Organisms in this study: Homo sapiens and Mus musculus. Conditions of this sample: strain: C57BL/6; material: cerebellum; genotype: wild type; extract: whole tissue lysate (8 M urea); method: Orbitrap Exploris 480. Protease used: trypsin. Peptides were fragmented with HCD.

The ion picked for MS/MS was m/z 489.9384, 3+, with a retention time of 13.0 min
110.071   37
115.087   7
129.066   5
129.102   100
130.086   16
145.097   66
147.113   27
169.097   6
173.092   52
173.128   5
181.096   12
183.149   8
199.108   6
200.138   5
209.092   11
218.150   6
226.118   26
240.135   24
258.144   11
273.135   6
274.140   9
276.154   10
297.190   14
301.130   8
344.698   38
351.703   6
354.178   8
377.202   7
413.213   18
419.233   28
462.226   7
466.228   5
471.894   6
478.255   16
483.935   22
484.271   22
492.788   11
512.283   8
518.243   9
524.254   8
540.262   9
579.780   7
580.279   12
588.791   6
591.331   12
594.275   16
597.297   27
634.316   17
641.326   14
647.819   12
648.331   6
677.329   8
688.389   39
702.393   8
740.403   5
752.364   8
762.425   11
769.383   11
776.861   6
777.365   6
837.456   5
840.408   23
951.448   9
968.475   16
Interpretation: EPEKPAKPLTTEK (0.99)
Modifications: none | Monoisotopic mass: 1466.7981 Da | Precursor mass error: -3.2 ppm | Share of listed intensity explained: 40% | Protein match: Stromal membrane-associated protein 1 (Smap1, Q91VZ6) | Organism: Mus musculus | Neutral mass: 1466.793 Da
Assignments: y1 = 147.11, y2 = 276.15, y3 = 377.20, y4 = 478.26, y5 = 591.33, y6 = 688.39, y6^2 = 344.70, y9^2 = 492.79, y1-H2O = 129.10, y1-NH3 = 130.09, y2-H2O = 258.14, b2-H2O = 209.09, b4-H2O = 466.23, b6-H2O = 634.32, b7-H2O = 762.43, a2 = 199.11, parent-H2O^3 = 483.94, parent-NH3^3 = 484.27, internal KPA = 297.19